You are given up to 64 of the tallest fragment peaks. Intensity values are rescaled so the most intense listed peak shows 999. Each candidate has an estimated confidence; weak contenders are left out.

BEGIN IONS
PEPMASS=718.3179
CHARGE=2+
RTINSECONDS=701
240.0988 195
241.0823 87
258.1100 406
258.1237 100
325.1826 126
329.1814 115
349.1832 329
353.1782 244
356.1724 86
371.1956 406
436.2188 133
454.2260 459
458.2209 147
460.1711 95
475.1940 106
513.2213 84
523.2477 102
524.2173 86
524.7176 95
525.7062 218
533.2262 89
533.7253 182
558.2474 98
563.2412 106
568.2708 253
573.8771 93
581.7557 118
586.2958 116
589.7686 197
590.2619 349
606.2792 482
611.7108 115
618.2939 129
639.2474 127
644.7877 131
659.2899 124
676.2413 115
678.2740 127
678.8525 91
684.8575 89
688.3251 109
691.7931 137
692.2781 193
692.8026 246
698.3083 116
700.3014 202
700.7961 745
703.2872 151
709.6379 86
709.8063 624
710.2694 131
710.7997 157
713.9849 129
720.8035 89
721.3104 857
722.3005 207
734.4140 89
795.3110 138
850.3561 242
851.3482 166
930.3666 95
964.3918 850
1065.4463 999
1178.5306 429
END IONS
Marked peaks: 240.0988 b2-H2O, 241.0823 b2-NH3, 258.1100 b2, 329.1814 int(ITN), 349.1832 y3, 353.1782 b3-H2O, 371.1956 b3, 454.2260 b4-H2O, 460.1711 int(TNED), 524.2173 y9-H2O 2+, 524.7176 y9-NH3 2+, 533.2262 y9 2+, 568.2708 b5-H2O, 589.7686 y10 2+, 606.2792 y5, 644.7877 y11-H2O 2+, 709.8063 parent-NH3 2+, 721.3104 y6, 850.3561 y7, 964.3918 y8, 1065.4463 y9, 1178.5306 y10
First choice: EQITNEDQESSR
Certainty: 0.99
Other candidates: none in contention
PTMs: none
Chemical formula: C55H90N18O27
Precursor mass error: -0.7 ppm
Cleavages seen: 7 of 11
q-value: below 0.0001
Measured neutral mass: 1434.621 Da

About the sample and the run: The sample derives from Flavobacterium sp. F52. Recorded for this sample: strain: DSM2064 (UW101); material: whole cells; medium: minimal A medium with xyloglucan. The protease used was trypsin. Data were collected on Orbitrap Fusion.